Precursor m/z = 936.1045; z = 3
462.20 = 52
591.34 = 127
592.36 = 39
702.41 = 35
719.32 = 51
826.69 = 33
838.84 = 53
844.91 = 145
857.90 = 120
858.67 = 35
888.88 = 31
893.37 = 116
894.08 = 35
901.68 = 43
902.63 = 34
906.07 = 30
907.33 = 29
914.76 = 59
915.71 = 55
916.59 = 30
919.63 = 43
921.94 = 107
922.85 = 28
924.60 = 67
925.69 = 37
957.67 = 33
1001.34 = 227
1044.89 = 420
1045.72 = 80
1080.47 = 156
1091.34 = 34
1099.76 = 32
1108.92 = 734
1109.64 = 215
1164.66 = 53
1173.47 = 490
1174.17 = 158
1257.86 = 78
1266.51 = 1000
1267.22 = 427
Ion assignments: 462.20 b3, 591.34 y5, 592.36 y5 M+1, 702.41 y6-NH3, 719.32 b6, 857.90 y14^2+, 893.37 b8, 957.67 y16^2+, 1001.34 y17^2+, 1044.89 y18^2+ or b18^2+, 1080.47 y19^2+, 1108.92 y20^2+ or b19^2+, 1173.47 y21^2+, 1266.51 y22^2+
Leading candidate: [+57.0215]-SMWEGASSEAFADQYEQLKPSFIK
Chance of being right: 35%
Measured neutral mass: 2805.292 Da

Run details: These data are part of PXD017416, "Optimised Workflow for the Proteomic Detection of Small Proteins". Sample species: Bacillus subtilis subsp. subtilis str. 168. The sample: strain: 168 trp+; material: cells; extract: Lys-C digest; method: LTQ Orbitrap Elite, CID. Ion dissociation was performed by CID. MS2 resolution: low (0.5 m/z tolerance).